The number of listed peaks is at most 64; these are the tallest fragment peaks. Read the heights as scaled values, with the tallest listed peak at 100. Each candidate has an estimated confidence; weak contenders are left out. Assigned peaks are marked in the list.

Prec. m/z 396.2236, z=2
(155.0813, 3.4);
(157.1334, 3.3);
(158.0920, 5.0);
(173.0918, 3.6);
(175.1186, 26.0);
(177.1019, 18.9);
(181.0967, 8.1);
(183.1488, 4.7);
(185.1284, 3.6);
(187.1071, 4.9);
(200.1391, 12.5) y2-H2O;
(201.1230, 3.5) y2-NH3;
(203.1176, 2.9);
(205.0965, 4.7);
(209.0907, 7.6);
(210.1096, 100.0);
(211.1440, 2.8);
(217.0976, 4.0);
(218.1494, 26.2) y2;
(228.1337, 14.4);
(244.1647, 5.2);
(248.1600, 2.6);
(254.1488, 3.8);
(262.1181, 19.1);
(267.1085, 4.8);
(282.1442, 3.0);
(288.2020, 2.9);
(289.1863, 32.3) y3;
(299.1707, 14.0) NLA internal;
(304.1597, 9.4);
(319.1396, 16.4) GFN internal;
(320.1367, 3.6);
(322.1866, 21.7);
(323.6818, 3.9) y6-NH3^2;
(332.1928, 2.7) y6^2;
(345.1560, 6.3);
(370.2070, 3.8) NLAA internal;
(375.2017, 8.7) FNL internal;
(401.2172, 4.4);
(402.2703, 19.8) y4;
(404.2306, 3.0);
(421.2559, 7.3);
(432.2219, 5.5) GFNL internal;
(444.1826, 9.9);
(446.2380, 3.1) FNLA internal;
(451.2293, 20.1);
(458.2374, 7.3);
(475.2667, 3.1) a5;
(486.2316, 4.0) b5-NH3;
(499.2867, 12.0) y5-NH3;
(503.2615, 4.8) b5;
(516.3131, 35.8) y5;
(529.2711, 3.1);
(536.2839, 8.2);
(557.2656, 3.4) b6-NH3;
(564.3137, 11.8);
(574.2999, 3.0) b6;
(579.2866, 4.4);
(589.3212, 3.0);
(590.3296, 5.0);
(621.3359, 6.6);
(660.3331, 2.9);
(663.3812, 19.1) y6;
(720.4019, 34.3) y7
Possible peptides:
1) AGFNLAAK: confident, 99%
Mods: none | Molecular formula: C36H58N10O10 | Theoretical neutral mass: 790.4337 Da | Matched intensity: 41% | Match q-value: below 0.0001 | Protein: Excalibur calcium-binding domain-containing protein (SPO2968, Q5LP81)
Likely interfering peptide: ALHEAGADVFR, 3+, precursor 395.87. Ions: y1 175.1186, b2 185.1284, b3 322.1866, y3 421.2559, b4 451.2293, y4 536.2839, b6 579.2866

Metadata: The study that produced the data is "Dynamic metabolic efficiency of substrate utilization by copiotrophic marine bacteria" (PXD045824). The study covers Alteromonas macleodii and Ruegeria pomeroyi DSS-3. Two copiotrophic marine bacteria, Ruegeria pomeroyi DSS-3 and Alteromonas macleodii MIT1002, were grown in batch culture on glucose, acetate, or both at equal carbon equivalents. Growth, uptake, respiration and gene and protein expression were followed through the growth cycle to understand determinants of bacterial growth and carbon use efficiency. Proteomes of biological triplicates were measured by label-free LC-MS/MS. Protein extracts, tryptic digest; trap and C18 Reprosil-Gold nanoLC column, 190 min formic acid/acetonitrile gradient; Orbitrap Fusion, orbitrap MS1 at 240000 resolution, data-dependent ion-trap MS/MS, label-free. Recorded for this sample: strain: DSS-3; material: cells; medium: acetate. The proteins were cleaved with trypsin. Tandem mass spectra were obtained on Orbitrap Fusion.